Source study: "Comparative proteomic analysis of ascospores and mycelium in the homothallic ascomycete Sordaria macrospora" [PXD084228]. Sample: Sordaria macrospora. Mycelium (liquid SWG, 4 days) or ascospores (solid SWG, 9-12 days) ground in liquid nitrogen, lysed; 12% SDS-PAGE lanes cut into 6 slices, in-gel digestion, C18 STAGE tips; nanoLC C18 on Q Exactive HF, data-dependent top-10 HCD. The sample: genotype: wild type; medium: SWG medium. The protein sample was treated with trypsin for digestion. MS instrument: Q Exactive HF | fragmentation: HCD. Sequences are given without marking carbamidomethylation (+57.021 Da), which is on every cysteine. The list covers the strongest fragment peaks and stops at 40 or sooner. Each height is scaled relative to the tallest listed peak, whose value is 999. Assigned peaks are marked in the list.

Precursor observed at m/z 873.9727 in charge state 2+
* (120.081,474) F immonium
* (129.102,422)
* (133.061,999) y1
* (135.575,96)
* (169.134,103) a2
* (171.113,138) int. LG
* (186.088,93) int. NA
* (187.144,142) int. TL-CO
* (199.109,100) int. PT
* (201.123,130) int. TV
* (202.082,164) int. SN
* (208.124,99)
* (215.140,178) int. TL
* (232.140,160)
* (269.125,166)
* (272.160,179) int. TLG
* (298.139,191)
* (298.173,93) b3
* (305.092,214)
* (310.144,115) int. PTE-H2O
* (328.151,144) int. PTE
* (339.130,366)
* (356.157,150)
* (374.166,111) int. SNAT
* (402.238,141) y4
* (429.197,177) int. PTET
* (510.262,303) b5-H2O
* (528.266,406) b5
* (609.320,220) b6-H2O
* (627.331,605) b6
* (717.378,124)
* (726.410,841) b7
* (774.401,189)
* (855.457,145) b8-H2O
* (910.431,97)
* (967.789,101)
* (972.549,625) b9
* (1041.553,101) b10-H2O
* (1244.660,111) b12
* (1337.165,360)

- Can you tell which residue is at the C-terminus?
  That is asparagine (N).

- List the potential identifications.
  VPTETVVFVSNATLGVN (confidence 0.99)

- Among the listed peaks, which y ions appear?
  y1 and y4.

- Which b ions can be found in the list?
  b3, b5, b6, b7, b9 and b12.

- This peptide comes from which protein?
  Aminotransferase class V domain-containing protein (SMACR_07302, A0A8S8ZNT8), residues 94 to 110.

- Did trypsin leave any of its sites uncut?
  None.